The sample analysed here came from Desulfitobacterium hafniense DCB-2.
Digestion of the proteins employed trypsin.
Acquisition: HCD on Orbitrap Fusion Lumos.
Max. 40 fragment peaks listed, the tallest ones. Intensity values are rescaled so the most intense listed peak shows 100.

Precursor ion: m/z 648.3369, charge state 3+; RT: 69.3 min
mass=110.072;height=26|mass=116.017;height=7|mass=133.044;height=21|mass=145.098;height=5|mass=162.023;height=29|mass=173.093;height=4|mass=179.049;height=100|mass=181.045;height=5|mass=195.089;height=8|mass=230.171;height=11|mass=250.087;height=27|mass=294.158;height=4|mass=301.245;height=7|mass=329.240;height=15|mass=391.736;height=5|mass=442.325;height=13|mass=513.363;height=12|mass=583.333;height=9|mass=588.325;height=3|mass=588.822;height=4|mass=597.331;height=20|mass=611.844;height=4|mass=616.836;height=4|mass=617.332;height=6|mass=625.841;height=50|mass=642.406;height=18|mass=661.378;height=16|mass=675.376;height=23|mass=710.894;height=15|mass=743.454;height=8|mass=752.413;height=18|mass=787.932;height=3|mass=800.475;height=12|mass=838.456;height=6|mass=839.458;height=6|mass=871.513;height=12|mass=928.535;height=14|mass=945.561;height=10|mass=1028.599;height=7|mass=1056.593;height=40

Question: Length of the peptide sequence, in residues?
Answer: Peptide length = 18 residues.

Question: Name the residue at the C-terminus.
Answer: C, that is, cysteine.

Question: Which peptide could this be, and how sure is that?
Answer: (tmt)-VIAETGAGQHGVATATAC(cam) (firm, 99%)

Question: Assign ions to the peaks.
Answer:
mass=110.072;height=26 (H immonium)|mass=116.017;height=7 (?)|mass=133.044;height=21 (C(cam) immonium)|mass=145.098;height=5 (int. AT-CO)|mass=162.023;height=29 (?)|mass=173.093;height=4 (int. AT)|mass=179.049;height=100 (y1)|mass=181.045;height=5 (?)|mass=195.089;height=8 (int. HG)|mass=230.171;height=11 (tag ion)|mass=250.087;height=27 (y2)|mass=294.158;height=4 (int. HGV)|mass=301.245;height=7 (a1)|mass=329.240;height=15 (b1)|mass=391.736;height=5 (?)|mass=442.325;height=13 (b2)|mass=513.363;height=12 (b3)|mass=583.333;height=9 (?)|mass=588.325;height=3 (b10-H2O 2+)|mass=588.822;height=4 (b10-NH3 2+)|mass=597.331;height=20 (b10 2+)|mass=611.844;height=4 (?)|mass=616.836;height=4 (b11-H2O 2+)|mass=617.332;height=6 (b11-NH3 2+)|mass=625.841;height=50 (b11 2+)|mass=642.406;height=18 (b4)|mass=661.378;height=16 (?)|mass=675.376;height=23 (b12 2+)|mass=710.894;height=15 (b13 2+)|mass=743.454;height=8 (b5)|mass=752.413;height=18 (b14-H2O 2+)|mass=787.932;height=3 (b15-H2O 2+)|mass=800.475;height=12 (b6)|mass=838.456;height=6 (b16-H2O 2+)|mass=839.458;height=6 (?)|mass=871.513;height=12 (b7)|mass=928.535;height=14 (b8)|mass=945.561;height=10 (?)|mass=1028.599;height=7 (a9)|mass=1056.593;height=40 (b9)

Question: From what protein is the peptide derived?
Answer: Tryptophan synthase beta chain (trpB, B8FVH6), residues 113 to 130.